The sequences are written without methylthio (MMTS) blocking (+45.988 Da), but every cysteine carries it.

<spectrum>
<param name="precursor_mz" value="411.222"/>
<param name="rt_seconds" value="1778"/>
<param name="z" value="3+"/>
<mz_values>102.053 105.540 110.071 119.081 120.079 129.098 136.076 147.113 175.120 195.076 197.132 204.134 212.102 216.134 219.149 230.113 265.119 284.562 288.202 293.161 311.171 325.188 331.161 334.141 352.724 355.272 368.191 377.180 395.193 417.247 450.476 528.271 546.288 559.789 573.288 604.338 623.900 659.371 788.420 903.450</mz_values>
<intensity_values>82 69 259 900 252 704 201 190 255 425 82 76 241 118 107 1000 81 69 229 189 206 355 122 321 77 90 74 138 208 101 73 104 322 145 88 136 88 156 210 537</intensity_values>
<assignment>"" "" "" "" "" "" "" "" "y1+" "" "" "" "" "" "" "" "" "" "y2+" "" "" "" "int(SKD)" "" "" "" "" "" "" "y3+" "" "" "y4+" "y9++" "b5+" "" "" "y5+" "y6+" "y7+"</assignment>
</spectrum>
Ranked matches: {"ISKDELEELR": 0.99}
PTMs: none; Formula: C52H90N14O20; Theoretical neutral mass: 1230.6456 Da; Matched intensity: 24%; Bond coverage: 8 of 9; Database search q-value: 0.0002; Protein match: Plastin-3 (PLS3, A0AAD8DDK2); Protein positions: 323-332; Observed mass: 1230.644 Da; Stretches of unproven order: S2-K3

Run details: The sample analysed here came from Acipenser baerii. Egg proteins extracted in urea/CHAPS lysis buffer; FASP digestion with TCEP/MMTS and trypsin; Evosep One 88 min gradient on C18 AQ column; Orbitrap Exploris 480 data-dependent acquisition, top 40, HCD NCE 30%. Enzymatic digestion was performed using trypsin. Run on Orbitrap Exploris 480.